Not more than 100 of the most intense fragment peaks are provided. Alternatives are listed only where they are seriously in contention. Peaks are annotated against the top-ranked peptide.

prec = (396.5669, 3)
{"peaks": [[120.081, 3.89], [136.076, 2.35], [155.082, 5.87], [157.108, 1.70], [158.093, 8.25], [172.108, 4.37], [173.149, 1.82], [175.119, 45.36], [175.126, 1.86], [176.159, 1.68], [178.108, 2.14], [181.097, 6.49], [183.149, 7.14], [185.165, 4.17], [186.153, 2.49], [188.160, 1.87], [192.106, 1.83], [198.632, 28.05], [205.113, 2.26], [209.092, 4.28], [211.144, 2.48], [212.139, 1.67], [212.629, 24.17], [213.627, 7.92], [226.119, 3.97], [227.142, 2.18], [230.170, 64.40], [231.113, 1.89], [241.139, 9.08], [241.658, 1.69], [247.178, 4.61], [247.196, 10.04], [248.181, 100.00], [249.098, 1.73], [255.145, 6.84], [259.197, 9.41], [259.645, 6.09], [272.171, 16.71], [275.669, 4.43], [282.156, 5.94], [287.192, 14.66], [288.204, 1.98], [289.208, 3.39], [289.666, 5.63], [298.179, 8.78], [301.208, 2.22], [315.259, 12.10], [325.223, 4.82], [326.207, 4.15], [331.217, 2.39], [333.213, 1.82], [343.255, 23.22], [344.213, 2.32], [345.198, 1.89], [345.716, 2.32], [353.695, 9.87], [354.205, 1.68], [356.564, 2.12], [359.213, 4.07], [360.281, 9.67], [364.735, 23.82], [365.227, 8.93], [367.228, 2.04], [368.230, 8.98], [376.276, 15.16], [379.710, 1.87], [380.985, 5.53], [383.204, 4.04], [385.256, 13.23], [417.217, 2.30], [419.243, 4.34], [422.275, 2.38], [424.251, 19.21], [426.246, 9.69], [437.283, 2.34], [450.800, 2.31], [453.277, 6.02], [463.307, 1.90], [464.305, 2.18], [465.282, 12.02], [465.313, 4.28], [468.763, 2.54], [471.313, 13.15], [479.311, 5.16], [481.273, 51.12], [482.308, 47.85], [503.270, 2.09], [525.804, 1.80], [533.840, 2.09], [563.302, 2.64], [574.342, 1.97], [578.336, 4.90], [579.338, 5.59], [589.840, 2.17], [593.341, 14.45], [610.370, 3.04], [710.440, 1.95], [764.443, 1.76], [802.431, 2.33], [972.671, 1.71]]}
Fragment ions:
- 175.119: y1 +R
- 288.204: y2 +L
- 385.256: y3 +P
- 482.308: y4 +P
- 241.658: y4++
- 610.370: y5 +Q
- 764.443: y7 +GP
- 287.192: b1 +(tmt)-G
- 424.251: b2 +H
- 212.629: b2++
- 481.273: b3 +G
- 241.139: b3++
- 289.666: b4++ +P
- 353.695: b5++ +Q
- 157.108: y1-H2O
- 158.093: y1-NH3
- 368.230: y3-NH3
- 465.282: y4-NH3
- 593.341: y5-NH3
- 259.197: a1
- 453.277: a3
- 230.170: tag ion
Call: (tmt)-GHGPQPPLR (99%)
PTMs: a TMT 6/10/11-plex tag on the N-terminus
Monoisotopic mass: 1186.6774 Da
Precursor mass error: +1.3 ppm
Intensity explained: 43%
Observed mass: 1186.679 Da

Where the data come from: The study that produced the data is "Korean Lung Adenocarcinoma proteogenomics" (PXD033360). The sample was sourced from Homo sapiens. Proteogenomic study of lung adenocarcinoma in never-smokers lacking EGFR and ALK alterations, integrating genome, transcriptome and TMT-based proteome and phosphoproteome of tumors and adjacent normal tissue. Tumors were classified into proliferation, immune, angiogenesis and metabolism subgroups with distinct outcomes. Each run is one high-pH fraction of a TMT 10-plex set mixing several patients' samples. The sample: material: lung tissue; clinical group: never-smoker lung adenocarcinoma without EGFR or ALK alteration; extract: tryptic peptides, high-pH reversed-phase fraction, global proteome; fraction: 7. Proteolysis: trypsin. Mass spectrometer Q Exactive, fragmentation HCD.